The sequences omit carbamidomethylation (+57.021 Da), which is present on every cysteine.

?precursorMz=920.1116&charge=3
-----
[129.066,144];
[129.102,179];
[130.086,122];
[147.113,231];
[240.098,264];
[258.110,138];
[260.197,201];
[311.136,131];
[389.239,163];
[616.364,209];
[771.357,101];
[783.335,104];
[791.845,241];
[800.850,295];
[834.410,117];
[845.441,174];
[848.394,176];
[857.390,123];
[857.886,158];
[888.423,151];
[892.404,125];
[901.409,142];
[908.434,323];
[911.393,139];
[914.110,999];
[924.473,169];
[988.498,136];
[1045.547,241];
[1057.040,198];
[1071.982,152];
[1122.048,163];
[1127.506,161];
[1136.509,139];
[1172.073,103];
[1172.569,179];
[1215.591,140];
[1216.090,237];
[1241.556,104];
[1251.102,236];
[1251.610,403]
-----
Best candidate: EQASTEHQSRTSEEISLNDAGVELK (prob. 99%)
Monoisotopic mass: 2757.3053 Da; Mass error: +2.8 ppm; Explained intensity: 89%; Cleavages seen: 13 of 24; Organism: Homo sapiens; Neutral mass: 2757.313 Da; Order not fixed by the main ion series: E1-Q2, T5-E6, S9-E14, S16-L17, N18-D19, A20-V22
Fragment assignments:
| m/z | ion |
|---|---|
| 147.113 | y1 |
| 260.197 | y2 |
| 389.239 | y3 |
| 616.364 | y6 |
| 845.441 | y8 |
| 1045.547 | y10 |
| 924.473 | y17(2+) |
| 988.498 | y18(2+) |
| 1057.040 | y19(2+) |
| 1172.073 | y21(2+) |
| 1215.591 | y22(2+) |
| 1251.102 | y23(2+) |
| 834.410 | y23(3+) |
| 258.110 | b2 |
| 783.335 | b7 |
| 911.393 | b8 |
| 800.850 | b14(2+) |
| 857.390 | b15(2+) |
| 1071.982 | b19(2+) |
| 129.102 | y1-18 |
| 130.086 | y1-17 |
| 240.098 | b2-18 |
| 311.136 | b3-18 |
| 1136.509 | b10-18 |
| 791.845 | b14-18(2+) |
| 848.394 | b15-18(2+) |
| 892.404 | b16-17(2+) |
| 1127.506 | b21-17(2+) |
| 1241.556 | b23-17(2+) |
| 914.110 | p-18(3+) |
| 129.066 | int. AG |
| 857.886 | b15(2+) iso1 |
| 1172.569 | y21(2+) iso1 |
| 1216.090 | y22(2+) iso1 |
| 1251.610 | y23(2+) iso1 |

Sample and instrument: The sample was prepared from Homo sapiens. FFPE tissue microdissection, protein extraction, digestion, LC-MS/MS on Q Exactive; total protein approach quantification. The sample: material: colorectal tissue, microdissected cells (FFPE); clinical group: adenoma. Proteolytic enzyme: trypsin. The data were collected using HCD fragmentation.